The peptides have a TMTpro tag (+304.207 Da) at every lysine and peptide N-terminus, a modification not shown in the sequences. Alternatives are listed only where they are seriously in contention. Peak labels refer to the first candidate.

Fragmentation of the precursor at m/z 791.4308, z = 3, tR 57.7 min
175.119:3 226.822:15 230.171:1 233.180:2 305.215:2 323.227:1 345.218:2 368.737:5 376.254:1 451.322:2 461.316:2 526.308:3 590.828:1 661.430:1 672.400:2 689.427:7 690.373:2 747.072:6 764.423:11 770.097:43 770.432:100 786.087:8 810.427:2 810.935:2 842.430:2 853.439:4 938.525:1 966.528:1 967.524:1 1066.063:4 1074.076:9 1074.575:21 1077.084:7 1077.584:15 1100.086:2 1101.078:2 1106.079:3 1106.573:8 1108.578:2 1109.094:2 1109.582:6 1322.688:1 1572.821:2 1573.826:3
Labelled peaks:
175.119	y1
305.215	whole tag
345.218	b3^2+
368.737	y3^2+
461.316	b1
526.308	y6^2+
590.828	y7^2+
661.430	a3
672.400	b3-17
689.427	b3
770.097	precursor-64^3+
770.432	precursor-64^3+ 13C
810.427	y11-64^2+
810.935	y11-64^2+ 13C
842.430	y11^2+
938.525	y5
1572.821	b11-64
1573.826	b11-64 13C
Suggested sequence: RLDM(ox)LNEELSDKER
ID confidence: 90%
Precursor error: +1.8 ppm; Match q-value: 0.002; Observed mass: 2371.271 Da

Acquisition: Protein digestion was performed with trypsin. Instrument: Orbitrap Fusion Lumos.